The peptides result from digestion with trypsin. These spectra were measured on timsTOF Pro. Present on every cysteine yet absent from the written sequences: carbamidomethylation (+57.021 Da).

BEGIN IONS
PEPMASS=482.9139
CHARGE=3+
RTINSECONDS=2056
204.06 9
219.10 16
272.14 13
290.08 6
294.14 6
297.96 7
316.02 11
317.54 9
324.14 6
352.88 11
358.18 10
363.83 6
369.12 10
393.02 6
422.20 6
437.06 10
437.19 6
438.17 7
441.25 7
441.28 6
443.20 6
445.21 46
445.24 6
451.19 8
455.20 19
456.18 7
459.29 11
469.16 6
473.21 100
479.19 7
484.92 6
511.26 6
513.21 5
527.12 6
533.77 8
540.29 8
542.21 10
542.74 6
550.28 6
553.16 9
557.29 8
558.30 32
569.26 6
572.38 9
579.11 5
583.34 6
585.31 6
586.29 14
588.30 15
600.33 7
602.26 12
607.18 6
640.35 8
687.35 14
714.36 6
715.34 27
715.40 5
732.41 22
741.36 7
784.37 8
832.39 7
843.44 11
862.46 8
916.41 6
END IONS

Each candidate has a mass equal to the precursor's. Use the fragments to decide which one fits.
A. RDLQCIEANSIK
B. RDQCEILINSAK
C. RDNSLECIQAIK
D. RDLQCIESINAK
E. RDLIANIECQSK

Option C: RDNSLECIQAIK.

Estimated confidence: 99%
Marked peaks: 459.29 [y4], 572.38 [y5], 732.41 [y6], 588.30 [y10 2+], 272.14 [b2], 473.21 [b4], 586.29 [b5], 715.34 [b6], 441.28 [y4-H2O], 843.44 [y7-H2O], 455.20 [b4-H2O], 456.18 [b4-NH3], 569.26 [b5-NH3], 358.18 [a3], 558.30 [a5], 687.35 [a6]